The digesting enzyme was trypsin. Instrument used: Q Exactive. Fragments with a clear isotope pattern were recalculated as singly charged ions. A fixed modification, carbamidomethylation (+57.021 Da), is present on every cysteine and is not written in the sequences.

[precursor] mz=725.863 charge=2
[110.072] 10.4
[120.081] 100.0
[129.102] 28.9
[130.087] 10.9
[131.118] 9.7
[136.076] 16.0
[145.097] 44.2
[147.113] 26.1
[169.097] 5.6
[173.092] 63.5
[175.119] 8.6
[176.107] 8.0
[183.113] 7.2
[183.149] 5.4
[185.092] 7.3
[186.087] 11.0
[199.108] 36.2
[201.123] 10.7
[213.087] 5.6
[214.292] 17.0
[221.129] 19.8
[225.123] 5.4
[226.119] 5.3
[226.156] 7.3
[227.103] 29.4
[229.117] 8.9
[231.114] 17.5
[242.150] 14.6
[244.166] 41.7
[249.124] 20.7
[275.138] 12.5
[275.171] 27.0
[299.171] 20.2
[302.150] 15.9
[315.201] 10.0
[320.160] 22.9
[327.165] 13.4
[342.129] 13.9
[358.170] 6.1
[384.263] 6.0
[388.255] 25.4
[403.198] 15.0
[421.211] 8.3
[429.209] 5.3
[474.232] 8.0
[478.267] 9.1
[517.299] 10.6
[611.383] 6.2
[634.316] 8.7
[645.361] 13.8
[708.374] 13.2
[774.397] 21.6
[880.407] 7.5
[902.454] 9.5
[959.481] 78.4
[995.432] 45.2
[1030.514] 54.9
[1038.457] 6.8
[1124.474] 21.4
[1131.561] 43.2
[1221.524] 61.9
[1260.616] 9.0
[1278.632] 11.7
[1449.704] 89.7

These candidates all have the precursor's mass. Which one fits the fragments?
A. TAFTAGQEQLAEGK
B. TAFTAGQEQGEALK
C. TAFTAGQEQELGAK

C fits best.

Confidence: 0.99
Marked peaks:
  120.081 imm. F
  129.102 y1-H2O
  130.087 y1-NH3
  145.097 a2
  147.113 y1
  173.092 b2
  186.087 GQ internal
  201.123 y2-NH3
  221.129 FT-CO internal
  231.114 FT-H2O internal
  242.150 LGA internal
  249.124 FT internal
  275.171 y3
  302.150 b3-H2O
  320.160 b3
  358.170 TAGQ internal
  388.255 y4
  403.198 b4-H2O
  421.211 b4
  474.232 b5-H2O
  517.299 y5
  645.361 y6
  774.397 y7
  902.454 y8
  959.481 y9
  1030.514 y10
  1131.561 y11
  1260.616 y12-H2O
  1278.632 y12